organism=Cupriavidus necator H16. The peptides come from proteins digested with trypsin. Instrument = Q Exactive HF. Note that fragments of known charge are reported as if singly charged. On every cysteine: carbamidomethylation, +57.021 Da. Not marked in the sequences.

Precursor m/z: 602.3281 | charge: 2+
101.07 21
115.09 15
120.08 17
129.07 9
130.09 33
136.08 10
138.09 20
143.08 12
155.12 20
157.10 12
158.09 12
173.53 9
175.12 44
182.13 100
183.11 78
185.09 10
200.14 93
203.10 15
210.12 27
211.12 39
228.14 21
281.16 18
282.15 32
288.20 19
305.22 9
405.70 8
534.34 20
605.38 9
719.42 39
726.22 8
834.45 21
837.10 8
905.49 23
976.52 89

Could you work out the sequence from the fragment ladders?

A precursor at m/z 602.3281 with charge 2+ means a neutral mass of 1202.642 Da.

y series, C-terminal residue first, counted from water plus a proton (19.018):
y1 175.12: +156.10 = R
y2 288.20: +113.08 = L/I
y4 534.34: +246.14 = maybe F + V; order not shown
y5 605.38: +71.04 = A
y6 719.42: +114.04 = N
y7 834.45: +115.03 = D
y8 905.49: +71.04 = A
y9 976.52: +71.03 = A
From the end of the y ladder to the whole peptide (MH+): 227.13 = maybe A + R, or L/I + N, or Q + V; order not shown

From these steps alone: {227.13}AADNA{246.14}LR. L is written for L/I.

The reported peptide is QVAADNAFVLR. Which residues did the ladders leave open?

QV weighs 227.127, for the gap of 227.13.
FV weighs 246.137, for the gap of 246.14.
Peptide mass: 1202.641 Da (calculated).

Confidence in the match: 99%
Peak assignments: y1 (175.12), y2 (288.20), y4 (534.34), y5 (605.38), y6 (719.42), y7 (834.45), y8 (905.49), y9 (976.52), b2 (228.14), y1-17 (158.09), b2-18 (210.12), b3-18 (281.16), b3-17 (282.15), a1 (101.07), a2 (200.14), AA-28 internal (115.09), AA internal (143.08), imm(F) (120.08)